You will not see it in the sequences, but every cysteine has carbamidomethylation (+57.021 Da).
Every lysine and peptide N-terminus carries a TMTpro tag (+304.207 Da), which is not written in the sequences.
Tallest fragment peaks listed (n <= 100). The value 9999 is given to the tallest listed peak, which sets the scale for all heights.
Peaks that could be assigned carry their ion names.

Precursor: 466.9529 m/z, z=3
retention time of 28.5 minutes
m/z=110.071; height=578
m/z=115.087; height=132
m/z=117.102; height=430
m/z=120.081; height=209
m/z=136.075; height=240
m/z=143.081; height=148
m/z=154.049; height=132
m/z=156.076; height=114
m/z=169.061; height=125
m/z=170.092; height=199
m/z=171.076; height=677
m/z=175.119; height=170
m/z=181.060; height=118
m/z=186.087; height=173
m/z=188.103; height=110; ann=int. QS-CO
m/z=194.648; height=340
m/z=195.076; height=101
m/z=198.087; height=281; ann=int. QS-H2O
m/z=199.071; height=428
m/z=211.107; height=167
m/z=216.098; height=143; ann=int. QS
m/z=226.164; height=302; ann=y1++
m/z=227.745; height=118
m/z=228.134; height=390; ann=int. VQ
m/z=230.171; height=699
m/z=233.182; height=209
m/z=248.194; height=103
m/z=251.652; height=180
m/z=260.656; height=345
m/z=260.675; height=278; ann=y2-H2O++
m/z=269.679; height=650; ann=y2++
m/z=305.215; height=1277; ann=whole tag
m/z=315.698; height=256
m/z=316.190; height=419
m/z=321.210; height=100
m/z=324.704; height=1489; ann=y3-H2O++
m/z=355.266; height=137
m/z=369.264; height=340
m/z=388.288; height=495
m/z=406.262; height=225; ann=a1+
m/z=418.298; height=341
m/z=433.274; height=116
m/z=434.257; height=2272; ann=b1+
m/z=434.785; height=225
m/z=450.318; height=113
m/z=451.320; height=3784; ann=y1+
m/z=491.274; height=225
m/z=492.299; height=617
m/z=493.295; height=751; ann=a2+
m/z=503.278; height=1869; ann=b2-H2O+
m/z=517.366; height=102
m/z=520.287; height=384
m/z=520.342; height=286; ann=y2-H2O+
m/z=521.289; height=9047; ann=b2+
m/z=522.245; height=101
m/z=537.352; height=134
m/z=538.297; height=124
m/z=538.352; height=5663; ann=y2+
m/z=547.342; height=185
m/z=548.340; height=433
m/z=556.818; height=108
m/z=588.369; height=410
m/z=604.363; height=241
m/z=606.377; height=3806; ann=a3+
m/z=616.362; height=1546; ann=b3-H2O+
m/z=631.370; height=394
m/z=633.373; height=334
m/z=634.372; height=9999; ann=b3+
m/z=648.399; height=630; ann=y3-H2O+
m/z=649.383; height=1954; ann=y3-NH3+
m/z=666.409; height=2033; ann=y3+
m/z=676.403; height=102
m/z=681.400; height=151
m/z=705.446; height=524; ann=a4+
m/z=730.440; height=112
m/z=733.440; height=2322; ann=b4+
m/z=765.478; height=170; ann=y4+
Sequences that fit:
1. ESLVQSK (98%)
PTMs: only the fixed ones; Formula: C49[13C]14H109N11[15N]4O19; Theoretical neutral mass: 1397.8375 Da; Mass error: -0.5 ppm; Bonds covered: 6 of 6; From protein: Protein FAM210B, mitochondrial (FAM210B, Q96KR6)

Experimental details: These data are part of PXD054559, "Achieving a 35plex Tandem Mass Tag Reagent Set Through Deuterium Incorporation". Source organism: Homo sapiens. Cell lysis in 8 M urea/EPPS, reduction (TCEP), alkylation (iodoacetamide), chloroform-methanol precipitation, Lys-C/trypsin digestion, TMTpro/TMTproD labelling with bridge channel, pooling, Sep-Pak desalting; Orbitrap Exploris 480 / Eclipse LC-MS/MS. The sample: material: cells. The peptides come from proteins digested with trypsin. The experiment used HCD for fragmentation.